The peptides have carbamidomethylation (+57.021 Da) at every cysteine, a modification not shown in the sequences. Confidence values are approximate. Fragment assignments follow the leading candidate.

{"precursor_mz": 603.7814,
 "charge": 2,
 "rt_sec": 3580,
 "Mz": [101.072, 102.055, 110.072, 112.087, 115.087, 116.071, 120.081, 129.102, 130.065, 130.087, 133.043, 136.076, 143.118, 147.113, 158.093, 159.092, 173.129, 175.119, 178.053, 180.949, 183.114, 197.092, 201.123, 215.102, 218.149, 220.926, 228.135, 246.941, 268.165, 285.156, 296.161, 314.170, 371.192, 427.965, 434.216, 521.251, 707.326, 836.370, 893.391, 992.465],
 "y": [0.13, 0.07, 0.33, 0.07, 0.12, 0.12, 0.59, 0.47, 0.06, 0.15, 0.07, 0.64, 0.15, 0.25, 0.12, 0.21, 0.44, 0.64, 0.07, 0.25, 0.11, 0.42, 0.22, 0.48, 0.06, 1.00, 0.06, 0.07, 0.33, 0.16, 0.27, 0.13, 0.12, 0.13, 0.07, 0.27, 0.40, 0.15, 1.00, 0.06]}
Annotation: 175.119 = y1 +R | 434.216 = y3 +CV | 521.251 = y4 +S | 707.326 = y5 +W | 836.370 = y6 +E | 893.391 = y7 +G | 992.465 = y8 +V | 215.102 = b2 +(ac)-AT | 314.170 = b3 +V | 371.192 = b4 +G | 158.093 = y1-NH3 | 197.092 = b2-H2O | 296.161 = b3-H2O | 173.129 = int(TV-CO) | 183.114 = int(TV-H2O) | 201.123 = int(TV) | 102.055 = immonium E | 112.087 = immonium R-NH3 | 133.043 = immonium C(cam) | 159.092 = immonium W
Hits:
1. (ac)-ATVGEWSCVR: 99%
Molecular formula: C51H79N15O17S
Calculated monoisotopic mass: 1205.5499 Da
Mass error: -1.4 ppm
Matched intensity: 51%
Neutral mass: 1205.548 Da

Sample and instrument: This one is from Homo sapiens. Experimental condition: material: colon tissue; method: LC-MS/MS, Q Exactive HF. Proteolysis was carried out with trypsin. How were the ions fragmented? By HCD.